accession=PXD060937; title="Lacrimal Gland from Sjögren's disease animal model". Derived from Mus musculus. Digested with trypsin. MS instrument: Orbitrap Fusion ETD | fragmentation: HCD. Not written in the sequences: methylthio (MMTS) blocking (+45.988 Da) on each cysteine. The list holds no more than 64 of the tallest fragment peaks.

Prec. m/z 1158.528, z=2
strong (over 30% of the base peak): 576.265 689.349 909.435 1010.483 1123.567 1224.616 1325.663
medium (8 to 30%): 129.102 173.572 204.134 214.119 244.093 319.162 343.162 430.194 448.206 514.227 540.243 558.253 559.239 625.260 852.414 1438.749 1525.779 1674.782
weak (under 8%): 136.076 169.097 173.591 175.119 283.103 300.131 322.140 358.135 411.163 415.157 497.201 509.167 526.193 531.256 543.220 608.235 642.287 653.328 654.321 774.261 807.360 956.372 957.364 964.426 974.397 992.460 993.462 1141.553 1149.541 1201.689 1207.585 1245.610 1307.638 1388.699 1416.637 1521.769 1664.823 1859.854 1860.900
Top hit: VNENGQCSLTTITGYLQEDGK (very high, 99%)
Mods: only the fixed ones
Formula: C95H154N26O37S2
Monoisotopic mass: 2315.0410 Da
Cleavages seen: 18 of 20
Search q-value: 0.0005
Neutral mass: 2315.041 Da
Order not fixed by the main ion series: V1-N2, G20-K21
Assignments:
y9+	1010.483
y12+	1325.663
y8+	909.435
y11+	1224.616
y6+	689.349
y5+	576.265
y10+	1123.567
y4+	448.206
y14+	1525.779
y3+	319.162
y15+	1674.782
y5-NH3+	559.239
y2+	204.134
y13+	1438.749
y7+	852.414
y5-H2O+	558.253
b2+	214.119
b6-NH3+	625.260
y4-H2O+	430.194
internal-NE	244.093
b5+	514.227
b3+	343.162
y1-H2O+	129.102
internal-NGQ	300.131
y9-NH3+	993.462
Imm-Y	136.076
b6+	642.287
internal-TGY	322.140
y17+	1859.854
b7-NH3+	774.261
b5-NH3+	497.201
internal-NENG	415.157
internal-NEN	358.135
y11-NH3+	1207.585